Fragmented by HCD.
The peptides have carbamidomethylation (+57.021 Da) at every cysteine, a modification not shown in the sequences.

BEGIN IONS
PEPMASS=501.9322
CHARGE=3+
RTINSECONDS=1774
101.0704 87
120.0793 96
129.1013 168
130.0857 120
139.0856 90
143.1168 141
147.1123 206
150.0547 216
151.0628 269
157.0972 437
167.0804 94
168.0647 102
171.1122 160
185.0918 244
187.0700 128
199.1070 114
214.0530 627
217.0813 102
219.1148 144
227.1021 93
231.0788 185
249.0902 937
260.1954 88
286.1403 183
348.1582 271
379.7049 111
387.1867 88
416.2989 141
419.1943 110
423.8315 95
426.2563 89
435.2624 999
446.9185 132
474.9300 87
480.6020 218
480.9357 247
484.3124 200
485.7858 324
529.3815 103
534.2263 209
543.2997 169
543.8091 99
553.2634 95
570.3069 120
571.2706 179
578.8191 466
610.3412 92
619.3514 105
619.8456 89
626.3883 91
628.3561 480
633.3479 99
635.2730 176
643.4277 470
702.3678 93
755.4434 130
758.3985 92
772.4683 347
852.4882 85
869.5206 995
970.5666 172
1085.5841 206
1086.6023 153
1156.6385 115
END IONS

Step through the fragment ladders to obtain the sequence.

The uncharged mass of the precursor at m/z 501.9322 (3+) is 1502.775 Da.

The y series goes from the C-terminus, and its starting value is water plus a proton (19.018):
y1 147.1123: +128.0945 = K
y2 260.1954: +113.0831 = L/I
y3 416.2989: +156.1035 = R
y4 529.3815: +113.0826 = L/I
y5 643.4277: +114.0462 = N
y6 772.4683: +129.0406 = E
y7 869.5206: +97.0523 = P
y8 970.5666: +101.0460 = T
y9 1085.5841: +115.0175 = D
y10 1156.6385: +71.0544 = A
Delta mass, final y ion to intact peptide (MH+): 347.14 = residues not identified by this step

Reading from the N-terminal end, the b series starts at a proton (1.007):
b2 249.0902: +248.0829 = maybe M(+15.99) + T; order not shown
b3 348.1582: +99.0680 = V
b4 419.1943: +71.0361 = A
b5 534.2263: +115.0320 = D
b6 635.2730: +101.0467 = T

From these steps alone: <248.0829>VADTPENLRLK. Mass does not tell L from I, so L stands for either.

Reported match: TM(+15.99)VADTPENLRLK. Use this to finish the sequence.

248.0829 = TM(+15.99) (calculated 248.083)
The whole peptide comes to 1502.776 Da, against 1502.775 measured.

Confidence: 99%
Fragment matches:
* 129.1013 = y1-H2O
* 130.0857 = y1-NH3
* 143.1168 = internal-VA-CO
* 147.1123 = y1
* 171.1122 = internal-VA
* 185.0918 = b2-CH4SO
* 187.0700 = internal-AD
* 199.1070 = internal-TP
* 217.0813 = internal-DT
* 227.1021 = internal-PE
* 231.0788 = b2-H2O
* 249.0902 = b2
* 260.1954 = y2
* 286.1403 = internal-VAD
* 348.1582 = b3
* 387.1867 = internal-VADT
* 416.2989 = y3
* 419.1943 = b4
* 426.2563 = y7-H2O²⁺
* 435.2624 = y7²⁺
* 480.6020 = parent-CH4SO³⁺
* 480.9357 = parent-CH4SO³⁺+i
* 485.7858 = y8²⁺
* 529.3815 = y4
* 534.2263 = b5
* 543.2997 = y9²⁺
* 570.3069 = y10-NH3²⁺
* 571.2706 = b6-CH4SO
* 578.8191 = y10²⁺
* 619.3514 = y11-H2O²⁺
* 619.8456 = y11-NH3²⁺
* 626.3883 = y5-NH3
* 628.3561 = y11²⁺
* 635.2730 = b6
* 643.4277 = y5
* 755.4434 = y6-NH3
* 772.4683 = y6
* 852.4882 = y7-NH3
* 869.5206 = y7
* 970.5666 = y8
* 1085.5841 = y9
* 1156.6385 = y10